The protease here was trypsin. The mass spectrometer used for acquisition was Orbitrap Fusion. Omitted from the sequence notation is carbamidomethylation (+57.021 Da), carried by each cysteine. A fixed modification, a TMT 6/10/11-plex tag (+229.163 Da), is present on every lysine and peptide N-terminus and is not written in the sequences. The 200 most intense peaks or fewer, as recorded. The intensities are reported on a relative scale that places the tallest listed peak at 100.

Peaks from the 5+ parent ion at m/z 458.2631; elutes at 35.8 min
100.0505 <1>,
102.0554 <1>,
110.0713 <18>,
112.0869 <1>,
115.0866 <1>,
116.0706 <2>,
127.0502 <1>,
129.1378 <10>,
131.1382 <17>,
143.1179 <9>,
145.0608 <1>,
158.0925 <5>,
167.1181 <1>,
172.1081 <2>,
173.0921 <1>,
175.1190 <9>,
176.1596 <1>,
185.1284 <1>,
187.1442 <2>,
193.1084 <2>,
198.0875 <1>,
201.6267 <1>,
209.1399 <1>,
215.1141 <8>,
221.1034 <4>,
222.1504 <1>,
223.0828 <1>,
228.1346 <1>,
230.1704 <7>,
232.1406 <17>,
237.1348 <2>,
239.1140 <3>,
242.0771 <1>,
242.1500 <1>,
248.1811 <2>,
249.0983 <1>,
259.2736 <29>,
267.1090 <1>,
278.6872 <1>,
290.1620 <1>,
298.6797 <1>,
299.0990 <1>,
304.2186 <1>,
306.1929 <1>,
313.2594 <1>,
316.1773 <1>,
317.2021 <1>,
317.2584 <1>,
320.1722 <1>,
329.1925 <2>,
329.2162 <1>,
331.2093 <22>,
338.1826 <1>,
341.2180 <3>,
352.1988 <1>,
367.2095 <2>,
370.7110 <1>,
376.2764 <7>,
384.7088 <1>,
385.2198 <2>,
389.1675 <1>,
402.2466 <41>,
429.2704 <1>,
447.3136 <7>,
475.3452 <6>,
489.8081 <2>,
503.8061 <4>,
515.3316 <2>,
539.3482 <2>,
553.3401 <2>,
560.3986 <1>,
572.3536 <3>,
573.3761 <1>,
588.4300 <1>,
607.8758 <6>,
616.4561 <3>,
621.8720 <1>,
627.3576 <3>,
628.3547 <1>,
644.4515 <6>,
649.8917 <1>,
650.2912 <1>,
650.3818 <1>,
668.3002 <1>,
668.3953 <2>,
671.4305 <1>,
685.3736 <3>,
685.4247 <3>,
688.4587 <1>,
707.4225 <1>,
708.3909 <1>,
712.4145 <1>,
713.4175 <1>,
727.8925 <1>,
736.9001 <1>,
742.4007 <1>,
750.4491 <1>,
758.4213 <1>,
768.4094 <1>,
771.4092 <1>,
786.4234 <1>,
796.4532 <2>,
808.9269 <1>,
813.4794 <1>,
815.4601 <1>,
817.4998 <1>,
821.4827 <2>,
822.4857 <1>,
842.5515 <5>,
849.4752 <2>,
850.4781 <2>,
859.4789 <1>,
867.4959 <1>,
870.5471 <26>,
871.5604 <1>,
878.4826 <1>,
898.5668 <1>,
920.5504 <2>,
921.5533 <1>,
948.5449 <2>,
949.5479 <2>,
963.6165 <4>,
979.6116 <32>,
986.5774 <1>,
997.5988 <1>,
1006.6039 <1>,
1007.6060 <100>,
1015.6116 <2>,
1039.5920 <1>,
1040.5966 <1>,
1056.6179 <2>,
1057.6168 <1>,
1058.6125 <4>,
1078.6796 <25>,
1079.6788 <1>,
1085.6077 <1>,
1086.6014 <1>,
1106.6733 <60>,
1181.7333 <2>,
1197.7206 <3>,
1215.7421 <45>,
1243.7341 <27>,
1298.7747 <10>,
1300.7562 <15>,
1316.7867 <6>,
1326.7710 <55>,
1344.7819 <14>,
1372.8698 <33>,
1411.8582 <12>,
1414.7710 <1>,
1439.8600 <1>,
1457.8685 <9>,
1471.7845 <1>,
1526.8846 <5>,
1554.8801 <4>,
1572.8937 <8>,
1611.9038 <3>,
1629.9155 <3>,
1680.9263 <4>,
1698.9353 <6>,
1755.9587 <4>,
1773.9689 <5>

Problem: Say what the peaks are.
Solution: 1007.61 [b5] | 1106.67 [b6] | 1326.77 [b8-H2O] | 1215.74 [a7] | 402.25 [y4] | 979.61 [a5] | 1243.73 [b7] | 870.55 [b4] | 1078.68 [a6] | 331.21 [y3] | 110.07 [immonium H] | 131.14 [reporter ion] | 232.14 [y2] | 1344.78 [b8] | 129.14 [reporter ion] | 175.12 [y1] | 1457.87 [b9] | 215.11 [y2-NH3] | 230.17 [cleaved tag] | 1698.94 [b12-NH3] | 1316.79 [a8] | 644.45 [b2] | 158.09 [y1-NH3] | 842.55 [a4] | 1755.96 [b13-NH3] | 1554.88 [b10-NH3] | 221.10 [int HT-H2O] | 1611.90 [b11-NH3] | 572.35 [y6] | 239.11 [int HT] | 341.22 [int GLAV] | 616.46 [a2] | 849.48 [b12-H2O(2+)] | 515.33 [y5] | 385.22 [y4-NH3] | 237.13 [int HV] | 127.05 [int GS-H2O] | 145.06 [int GS] | 320.17 [int VHT-H2O] | 209.14 [int HV-CO] | 112.09 [immonium R-NH3] | 1439.86 [b9-H2O] | 878.48 [b13-NH3(2+)] | 352.20 [int HTL] | 201.63 [y4(2+)] | 267.11 [int EH] | 338.18 [int VHT] | 228.13 [int LN] | 185.13 [int LA] | 102.06 [immonium E] | 242.15 [int GLA] | 249.10 [int EH-H2O] | 1079.68 [a6 13C]

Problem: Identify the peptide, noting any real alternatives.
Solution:
1. GKPEHVHTLNGSGLAVGR (0.90)

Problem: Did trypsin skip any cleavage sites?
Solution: No missed cleavages.

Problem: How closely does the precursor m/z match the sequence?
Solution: Calculated m/z: 458.2665; error: -7.5 ppm.